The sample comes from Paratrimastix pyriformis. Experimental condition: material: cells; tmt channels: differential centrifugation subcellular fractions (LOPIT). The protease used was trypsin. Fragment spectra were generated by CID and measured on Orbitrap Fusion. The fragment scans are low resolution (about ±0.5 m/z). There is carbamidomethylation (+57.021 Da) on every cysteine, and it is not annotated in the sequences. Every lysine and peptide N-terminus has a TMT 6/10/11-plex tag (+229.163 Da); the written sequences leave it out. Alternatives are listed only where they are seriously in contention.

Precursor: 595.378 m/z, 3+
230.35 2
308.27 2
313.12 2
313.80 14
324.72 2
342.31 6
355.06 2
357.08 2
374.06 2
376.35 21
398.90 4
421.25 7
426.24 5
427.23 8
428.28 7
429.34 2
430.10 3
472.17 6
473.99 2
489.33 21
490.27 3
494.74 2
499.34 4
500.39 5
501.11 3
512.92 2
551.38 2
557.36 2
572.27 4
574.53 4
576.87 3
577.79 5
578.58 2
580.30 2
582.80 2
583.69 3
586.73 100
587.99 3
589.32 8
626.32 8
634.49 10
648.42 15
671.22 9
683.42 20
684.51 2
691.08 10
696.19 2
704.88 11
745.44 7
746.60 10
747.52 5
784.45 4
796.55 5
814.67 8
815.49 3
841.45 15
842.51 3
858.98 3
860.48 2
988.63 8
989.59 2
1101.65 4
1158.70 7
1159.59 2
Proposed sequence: TLQVLGFLGHLK
Reliability: near certain, 99%
Modifications: only the fixed ones
Elemental formula: C79[13C]8H144N18[15N]2O19
Monoisotopic mass: 1783.1126 Da
Matched intensity: 46%
Backbone bonds with an ion: 10 of 11
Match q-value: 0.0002
Protein's organism: Paratrimastix pyriformis
Measured neutral mass: 1783.112 Da
Interpreted peaks:
y1	376.35
y2	489.33
y3	626.32
y3^2	313.80
y4	683.42
y4^2	342.31
y5	796.55
y8^2	557.36
y10^2	671.22
b3	572.27
b5	784.45
b6	841.45
b6^2	421.25
b7	988.63
b7^2	494.74
b8	1101.65
b8^2	551.38
b9	1158.70
b10^2	648.42
b11^2	704.88
b2-H2O	426.24
precursor-H2O^3	589.32
y2 iso1	490.27
y4 iso1	684.51
b6 iso1	842.51
b7 iso1	989.59
b9 iso1	1159.59